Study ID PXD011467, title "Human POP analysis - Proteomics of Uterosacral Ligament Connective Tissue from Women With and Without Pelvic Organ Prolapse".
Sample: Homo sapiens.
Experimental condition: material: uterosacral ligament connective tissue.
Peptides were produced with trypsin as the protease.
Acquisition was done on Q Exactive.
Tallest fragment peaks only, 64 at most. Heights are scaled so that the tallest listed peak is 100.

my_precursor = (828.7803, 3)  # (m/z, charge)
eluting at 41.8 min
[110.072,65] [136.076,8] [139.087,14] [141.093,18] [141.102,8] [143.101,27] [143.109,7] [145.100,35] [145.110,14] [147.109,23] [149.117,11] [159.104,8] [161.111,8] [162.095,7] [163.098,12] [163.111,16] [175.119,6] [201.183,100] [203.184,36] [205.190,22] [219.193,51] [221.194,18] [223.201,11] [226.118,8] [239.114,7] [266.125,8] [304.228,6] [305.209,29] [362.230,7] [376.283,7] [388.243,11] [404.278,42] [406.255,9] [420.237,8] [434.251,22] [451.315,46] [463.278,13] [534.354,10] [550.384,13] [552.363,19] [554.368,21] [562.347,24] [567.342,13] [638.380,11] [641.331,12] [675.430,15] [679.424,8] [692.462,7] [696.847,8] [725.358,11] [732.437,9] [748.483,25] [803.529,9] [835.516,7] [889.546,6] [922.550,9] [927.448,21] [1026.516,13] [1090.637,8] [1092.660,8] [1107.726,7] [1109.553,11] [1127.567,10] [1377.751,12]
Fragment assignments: imm H = 110.072; y1 = 451.315; b1 = 404.278; whole tag = 305.209; y4 = 748.483; b5 = 927.448; y2 = 552.363; b2 = 567.342; b6 = 1026.516; b10 2+ = 725.358; b3 = 638.380; b7-H2O = 1109.553; b7 = 1127.567; y2-H2O = 534.354; y6 = 922.550; b9 2+ = 696.847; y8 = 1092.660; imm Y = 136.076; y5 = 835.516; a1 = 376.283
Interpretation: (itraq8)-VYAC(cam)EVTHQGLSSPVTK(itraq8)
Assignment confidence: 0.99
PTMs: an iTRAQ 8-plex tag on the N-terminus, carbamidomethylation on C4 and an iTRAQ 8-plex tag on K17
Molecular formula: C95[13C]14H178N28[15N]2O33S
Monoisotopic mass: 2483.3304 Da
Precursor mass error: -4.5 ppm
Explained intensity: 35%
Neutral mass: 2483.319 Da